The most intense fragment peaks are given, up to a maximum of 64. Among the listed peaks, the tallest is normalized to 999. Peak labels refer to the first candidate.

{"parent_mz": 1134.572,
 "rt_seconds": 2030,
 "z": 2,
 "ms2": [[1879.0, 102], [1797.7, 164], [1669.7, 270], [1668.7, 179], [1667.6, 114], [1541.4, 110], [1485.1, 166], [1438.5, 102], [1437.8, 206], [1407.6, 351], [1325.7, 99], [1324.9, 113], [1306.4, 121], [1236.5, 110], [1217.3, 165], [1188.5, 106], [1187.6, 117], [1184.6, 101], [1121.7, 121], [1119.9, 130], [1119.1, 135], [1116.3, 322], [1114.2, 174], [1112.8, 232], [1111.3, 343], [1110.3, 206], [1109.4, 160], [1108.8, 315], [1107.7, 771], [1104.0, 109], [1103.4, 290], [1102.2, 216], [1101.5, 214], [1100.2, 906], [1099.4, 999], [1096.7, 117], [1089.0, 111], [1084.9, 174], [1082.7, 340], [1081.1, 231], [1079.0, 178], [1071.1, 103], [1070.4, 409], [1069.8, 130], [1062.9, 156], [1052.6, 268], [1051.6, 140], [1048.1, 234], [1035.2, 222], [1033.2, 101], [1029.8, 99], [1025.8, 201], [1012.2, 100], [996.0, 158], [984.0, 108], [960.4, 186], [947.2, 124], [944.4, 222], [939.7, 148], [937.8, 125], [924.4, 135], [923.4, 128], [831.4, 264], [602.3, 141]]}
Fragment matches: 1407.6 y15, 831.4 y9, 944.4 y10, 1437.8 b14, 996.0 y20^2, 939.7 y19^2, 602.3 y7, 1187.6 y13, 1667.6 y17, 1188.5 y13 13C
Sequences that fit:
1. GGYLPIEMGYSGVITQGGGGQVK	very likely, 90%
Modifications: none; Molecular formula: C100H158N26O32S; Bonds covered: 8 of 22; Protein match: Peptidase C1A papain C-terminal domain-containing protein (B2M23_13730, A0AAC9QVJ9); Taxon: Eubacterium limosum

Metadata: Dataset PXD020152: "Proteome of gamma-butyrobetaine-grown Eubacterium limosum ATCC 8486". The sample analysed here came from Eubacterium limosum. Conditions of this sample: strain: ATCC 8486; genome: CP019962.1; material: cells; treatment: gamma-butyrobetaine as growth substrate; dose: 50 mM; medium: defined anaerobic low salt medium. Proteins were cut into peptides with trypsin. Instrument | Orbitrap Fusion. Fragment masses are of low resolution, good to about 0.5 m/z.